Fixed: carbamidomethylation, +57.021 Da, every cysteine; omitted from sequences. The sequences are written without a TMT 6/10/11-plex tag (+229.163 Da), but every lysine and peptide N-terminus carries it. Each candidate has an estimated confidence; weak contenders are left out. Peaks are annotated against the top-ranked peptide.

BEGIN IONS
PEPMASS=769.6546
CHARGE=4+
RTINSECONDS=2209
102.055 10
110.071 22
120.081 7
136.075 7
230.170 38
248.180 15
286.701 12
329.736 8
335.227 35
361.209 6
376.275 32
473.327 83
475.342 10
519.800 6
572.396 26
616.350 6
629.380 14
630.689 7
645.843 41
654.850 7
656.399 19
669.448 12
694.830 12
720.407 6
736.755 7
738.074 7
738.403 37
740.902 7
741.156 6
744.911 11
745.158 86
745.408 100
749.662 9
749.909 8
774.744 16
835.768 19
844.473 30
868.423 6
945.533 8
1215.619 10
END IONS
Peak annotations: 102.055 is immonium E, 110.071 is immonium H, 120.081 is immonium F, 230.170 is cleaved tag, 361.209 is b(1), 376.275 is y(1), 473.327 is y(2), 519.800 is b(7)-H3PO4++, 629.380 is y(8)++, 645.843 is b(9)-H3PO4++, 656.399 is b(4)-H3PO4, 694.830 is b(9)++, 745.158 is precursor-H3PO4++++, 745.408 is precursor-H3PO4++++ iso1, 774.744 is y(17)+++, 844.473 is y(12)++, 868.423 is b(19)+++
Assignment: MIIS(ph)PERHDPFADGGKTPDPK (probable, 90%)
Modifications: phosphorylation on S4; Formula: C125[13C]12H219N31[15N]3O41PS; Calculated monoisotopic mass: 3074.5869 Da; Error: +0.8 ppm; Explained intensity: 65%; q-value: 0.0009; Source protein: Splicing factor 3B subunit 1 (sf3b1, F1QQZ1); Protein positions: 128-148; Organism: Danio rerio

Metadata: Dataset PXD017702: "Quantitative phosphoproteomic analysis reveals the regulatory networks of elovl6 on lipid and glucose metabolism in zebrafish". Sample origin: Danio rerio. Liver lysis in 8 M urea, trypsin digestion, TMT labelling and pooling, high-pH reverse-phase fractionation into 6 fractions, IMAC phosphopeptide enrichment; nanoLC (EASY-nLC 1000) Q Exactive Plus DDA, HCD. Experimental condition: material: liver; extract: IMAC phosphopeptide enrichment; tmt mix: wild type and elovl6 knockout livers. Digestion was done with trypsin. Instrument: Q Exactive Plus, HCD.